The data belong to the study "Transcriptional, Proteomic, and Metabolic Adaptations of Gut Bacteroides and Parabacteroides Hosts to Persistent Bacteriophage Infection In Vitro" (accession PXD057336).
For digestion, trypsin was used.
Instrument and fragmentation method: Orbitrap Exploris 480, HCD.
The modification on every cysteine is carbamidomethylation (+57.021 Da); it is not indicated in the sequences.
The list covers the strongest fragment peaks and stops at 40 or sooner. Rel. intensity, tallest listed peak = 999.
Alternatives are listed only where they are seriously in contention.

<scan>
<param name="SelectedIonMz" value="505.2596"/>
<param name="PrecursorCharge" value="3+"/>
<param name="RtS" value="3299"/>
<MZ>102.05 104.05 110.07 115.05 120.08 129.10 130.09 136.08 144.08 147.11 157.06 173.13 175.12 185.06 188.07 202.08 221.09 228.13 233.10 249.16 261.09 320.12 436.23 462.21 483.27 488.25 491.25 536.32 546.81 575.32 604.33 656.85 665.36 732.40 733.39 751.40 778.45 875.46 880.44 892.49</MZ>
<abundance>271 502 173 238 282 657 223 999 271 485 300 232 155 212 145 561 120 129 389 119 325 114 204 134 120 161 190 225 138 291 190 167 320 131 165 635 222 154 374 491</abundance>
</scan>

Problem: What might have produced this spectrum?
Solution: SNYGSINLEFNKK, 0.99

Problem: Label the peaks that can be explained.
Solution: 147.11 y1, 536.32 y4, 665.36 y5, 778.45 y6, 892.49 y7, 546.81 y9 2+, 575.32 y10 2+, 656.85 y11 2+, 202.08 b2, 129.10 y1-H2O, 130.09 y1-NH3, 875.46 y7-NH3, 185.06 b2-NH3, 221.09 internal YG, 228.13 internal IN, 102.05 Imm-E, 120.08 Imm-F, 136.08 Imm-Y
Apparently also in the isolation window: MEFLTNEK [z=2] - 261.09 b2, 491.25 y4, 604.33 y5, 751.40 y6, 880.44 y7